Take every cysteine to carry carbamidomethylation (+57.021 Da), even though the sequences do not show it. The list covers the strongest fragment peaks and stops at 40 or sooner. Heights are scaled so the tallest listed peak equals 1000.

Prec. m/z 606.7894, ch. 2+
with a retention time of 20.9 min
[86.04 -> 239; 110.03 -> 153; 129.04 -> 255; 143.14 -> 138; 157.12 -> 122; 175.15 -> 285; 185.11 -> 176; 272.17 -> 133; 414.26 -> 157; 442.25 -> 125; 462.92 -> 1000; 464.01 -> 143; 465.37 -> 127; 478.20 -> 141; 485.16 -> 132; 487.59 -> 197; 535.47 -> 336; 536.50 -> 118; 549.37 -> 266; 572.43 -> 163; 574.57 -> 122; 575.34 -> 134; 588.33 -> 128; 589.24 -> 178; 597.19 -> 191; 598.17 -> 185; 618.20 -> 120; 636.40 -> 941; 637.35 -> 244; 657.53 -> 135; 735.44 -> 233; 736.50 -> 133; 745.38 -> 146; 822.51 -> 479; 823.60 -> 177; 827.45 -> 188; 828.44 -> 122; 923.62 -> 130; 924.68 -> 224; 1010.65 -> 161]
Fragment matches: y(5) at 549.37 | y(6) at 636.40 | y(7) at 735.44 | y(8) at 822.51 | y(9) at 923.62 | y(10) at 1010.65 | b(5) at 478.20 | y(1)-H2O at 157.12 | b(2)-H2O at 185.11 | b(3)-H2O at 272.17 | y(1) or a(2) at 175.15 | imm(L/I) at 86.04 | y(6) iso1 at 637.35 | y(7) iso1 at 736.50 | y(8) iso1 at 823.60
Peptide: DSSTSVSSLSSR - secure, 99%
PTMs: none
Molecular formula: C46H81N15O23
Share of listed intensity explained: 44%
Bonds covered: 6 of 11
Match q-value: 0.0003
Protein match: Cyclic nucleotide-binding domain-containing protein (TGME49_295850, A0A125YQM1)
Protein positions: 505-516
Species: Toxoplasma gondii
Neutral mass: 1211.564 Da

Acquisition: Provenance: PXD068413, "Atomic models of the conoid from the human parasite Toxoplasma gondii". Sample from Toxoplasma gondii. Proteins were subjected to digestion with trypsin. Spectrometer: Orbitrap Eclipse. Fragment masses are of low resolution, good to about 0.5 m/z.